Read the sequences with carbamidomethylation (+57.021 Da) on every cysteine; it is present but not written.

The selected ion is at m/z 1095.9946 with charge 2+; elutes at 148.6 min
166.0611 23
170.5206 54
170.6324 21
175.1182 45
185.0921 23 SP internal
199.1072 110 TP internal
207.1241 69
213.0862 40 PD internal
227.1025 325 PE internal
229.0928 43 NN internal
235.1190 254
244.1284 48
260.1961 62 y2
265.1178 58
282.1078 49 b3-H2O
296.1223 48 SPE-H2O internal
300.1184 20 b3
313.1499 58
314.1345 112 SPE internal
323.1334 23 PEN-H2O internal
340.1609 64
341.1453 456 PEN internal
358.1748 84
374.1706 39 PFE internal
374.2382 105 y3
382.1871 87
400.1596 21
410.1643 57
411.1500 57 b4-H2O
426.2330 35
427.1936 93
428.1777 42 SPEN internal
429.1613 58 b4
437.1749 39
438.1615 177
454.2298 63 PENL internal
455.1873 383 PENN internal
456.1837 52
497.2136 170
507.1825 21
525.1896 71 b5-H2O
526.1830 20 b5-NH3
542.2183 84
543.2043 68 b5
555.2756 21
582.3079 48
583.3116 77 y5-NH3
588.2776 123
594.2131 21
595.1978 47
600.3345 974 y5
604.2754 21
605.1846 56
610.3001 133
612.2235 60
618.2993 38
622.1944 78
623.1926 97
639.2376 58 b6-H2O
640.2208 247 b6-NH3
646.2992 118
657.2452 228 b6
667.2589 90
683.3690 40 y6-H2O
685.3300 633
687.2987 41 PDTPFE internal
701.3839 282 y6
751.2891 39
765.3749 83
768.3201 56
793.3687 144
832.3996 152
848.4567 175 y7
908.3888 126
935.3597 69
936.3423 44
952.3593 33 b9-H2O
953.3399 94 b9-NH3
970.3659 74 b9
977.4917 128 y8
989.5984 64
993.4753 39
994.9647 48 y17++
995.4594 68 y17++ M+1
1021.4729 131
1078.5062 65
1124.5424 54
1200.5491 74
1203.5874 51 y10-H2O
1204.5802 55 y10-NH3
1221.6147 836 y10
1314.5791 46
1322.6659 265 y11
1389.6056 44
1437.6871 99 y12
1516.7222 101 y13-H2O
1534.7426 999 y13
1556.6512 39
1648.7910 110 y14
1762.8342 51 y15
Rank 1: DSPENNPDTPFEFTPENLK - 99%
Modifications: none; Explained intensity: 62%; Backbone bonds with an ion: 14 of 18; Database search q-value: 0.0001; From protein: NADH dehydrogenase [ubiquinone] flavoprotein 2, mitochondrial (NDUFV2, B5G0Q5); Observed mass: 2189.975 Da; Order taken from the database: D1-S2, P10-F11, P15-E16, L18-K19

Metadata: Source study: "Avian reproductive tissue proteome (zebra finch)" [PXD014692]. Sample from Taeniopygia guttata. Recorded for this sample: run type: fraction series; extract: RIPA buffer protein extract, SDS-PAGE in-gel tryptic digest. The proteins had been digested by trypsin. Spectra were recorded on Q Exactive using HCD fragmentation.